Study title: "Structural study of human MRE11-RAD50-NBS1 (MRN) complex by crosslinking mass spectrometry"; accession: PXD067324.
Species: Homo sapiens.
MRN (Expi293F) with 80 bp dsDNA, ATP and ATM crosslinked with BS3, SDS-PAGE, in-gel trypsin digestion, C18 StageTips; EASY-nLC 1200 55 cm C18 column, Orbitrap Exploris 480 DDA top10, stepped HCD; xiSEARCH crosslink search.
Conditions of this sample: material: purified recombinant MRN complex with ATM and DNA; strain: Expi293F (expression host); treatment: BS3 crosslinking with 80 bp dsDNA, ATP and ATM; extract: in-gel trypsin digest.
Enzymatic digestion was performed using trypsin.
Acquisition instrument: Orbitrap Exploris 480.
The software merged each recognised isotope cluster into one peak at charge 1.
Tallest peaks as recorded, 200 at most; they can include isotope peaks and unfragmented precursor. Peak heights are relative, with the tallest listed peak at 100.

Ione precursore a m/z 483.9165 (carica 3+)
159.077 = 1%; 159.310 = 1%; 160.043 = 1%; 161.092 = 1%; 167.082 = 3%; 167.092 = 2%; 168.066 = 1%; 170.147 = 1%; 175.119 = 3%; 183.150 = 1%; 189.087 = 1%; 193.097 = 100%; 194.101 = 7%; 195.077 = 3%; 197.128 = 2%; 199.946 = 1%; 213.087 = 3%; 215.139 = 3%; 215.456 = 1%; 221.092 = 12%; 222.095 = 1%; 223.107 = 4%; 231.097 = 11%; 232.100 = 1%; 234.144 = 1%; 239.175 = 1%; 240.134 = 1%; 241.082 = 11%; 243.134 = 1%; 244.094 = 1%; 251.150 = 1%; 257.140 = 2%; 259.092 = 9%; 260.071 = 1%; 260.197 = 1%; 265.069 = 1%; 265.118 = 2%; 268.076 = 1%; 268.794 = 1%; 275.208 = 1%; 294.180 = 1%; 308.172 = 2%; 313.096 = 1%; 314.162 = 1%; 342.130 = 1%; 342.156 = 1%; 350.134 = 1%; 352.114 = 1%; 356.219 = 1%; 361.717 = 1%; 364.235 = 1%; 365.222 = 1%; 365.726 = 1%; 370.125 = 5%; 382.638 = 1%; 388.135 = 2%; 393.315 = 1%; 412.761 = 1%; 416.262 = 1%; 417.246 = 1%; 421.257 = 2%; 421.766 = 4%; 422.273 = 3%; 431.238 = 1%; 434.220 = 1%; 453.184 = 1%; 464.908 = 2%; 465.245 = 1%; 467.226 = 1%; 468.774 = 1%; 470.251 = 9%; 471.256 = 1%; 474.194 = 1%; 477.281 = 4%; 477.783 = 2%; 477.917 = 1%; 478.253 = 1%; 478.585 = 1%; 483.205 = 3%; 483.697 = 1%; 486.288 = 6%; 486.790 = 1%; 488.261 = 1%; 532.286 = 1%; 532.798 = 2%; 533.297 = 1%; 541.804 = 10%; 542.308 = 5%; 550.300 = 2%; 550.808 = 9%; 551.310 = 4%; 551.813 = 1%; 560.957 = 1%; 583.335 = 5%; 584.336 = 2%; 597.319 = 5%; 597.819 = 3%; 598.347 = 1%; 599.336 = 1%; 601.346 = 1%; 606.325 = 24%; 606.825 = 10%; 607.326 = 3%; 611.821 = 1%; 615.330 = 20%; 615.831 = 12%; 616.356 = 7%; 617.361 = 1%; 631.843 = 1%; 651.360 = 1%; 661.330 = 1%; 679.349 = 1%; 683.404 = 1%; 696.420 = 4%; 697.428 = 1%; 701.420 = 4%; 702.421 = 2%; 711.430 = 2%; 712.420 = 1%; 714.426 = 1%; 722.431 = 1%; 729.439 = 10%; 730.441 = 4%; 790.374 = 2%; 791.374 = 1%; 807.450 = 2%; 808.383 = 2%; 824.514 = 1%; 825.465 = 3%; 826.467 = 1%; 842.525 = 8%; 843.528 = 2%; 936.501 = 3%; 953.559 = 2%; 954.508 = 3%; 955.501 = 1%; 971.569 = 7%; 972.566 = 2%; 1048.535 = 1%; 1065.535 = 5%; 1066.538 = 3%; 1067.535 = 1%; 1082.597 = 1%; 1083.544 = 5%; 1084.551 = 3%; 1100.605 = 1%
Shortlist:
1) GYEEEIIH[+57.0215]FKK, likely
2) GYEEEIIHFK[+57.0215]K, unlikely
Protein match: DNA repair protein RAD50 (RAD50, Q92878)
Protein's organism: Homo sapiens
Assignments for the first candidate:
275.208 y2 +KK
422.273 y3 +F
616.356 y4 +H[+57.0215]
729.439 y5 +I
365.222 y5++
842.525 y6 +I
421.766 y6++
971.569 y7 +E
486.288 y7++
1100.605 y8 +E
550.808 y8++
615.330 y9++ +E
464.908 y10+++ +Y
221.092 b2 +GY
350.134 b3 +E
598.347 y4-H2O
599.336 y4-NH3
712.420 y5-NH3
953.559 y7-H2O
477.281 y7-H2O++
1082.597 y8-H2O
541.804 y8-H2O++
606.325 y9-H2O++
193.097 a2
477.917 prec-H2O+++
215.139 internal EI-CO
231.097 internal EE-CO
241.082 internal EE-H2O
243.134 internal EI
259.092 internal EE
308.172 internal IH[+57.0215]
314.162 internal H[+57.0215]F-CO
342.156 internal H[+57.0215]F
356.219 internal EII
370.125 internal EEE-H2O
388.135 internal EEE
421.257 internal IIH[+57.0215]
470.251 internal H[+57.0215]FK
550.300 internal EIIH[+57.0215]
583.335 internal IH[+57.0215]FK
194.101 a2 M+1
222.095 b2 M+1
232.100 internal EE-CO M+1
365.726 y5++ M+1
465.245 y10+++ M+1
471.256 internal H[+57.0215]FK M+1
477.783 y7-H2O++ M+1
478.253 prec-H2O+++ M+1
478.585 prec-H2O+++ M+2
486.790 y7++ M+1
542.308 y8-H2O++ M+1
551.310 y8++ M+1
551.813 y8++ M+2
584.336 internal IH[+57.0215]FK M+1
606.825 y9-H2O++ M+1
607.326 y9-H2O++ M+2
615.831 y9++ M+1
617.361 y4 M+1
730.441 y5 M+1
843.528 y6 M+1
972.566 y7 M+1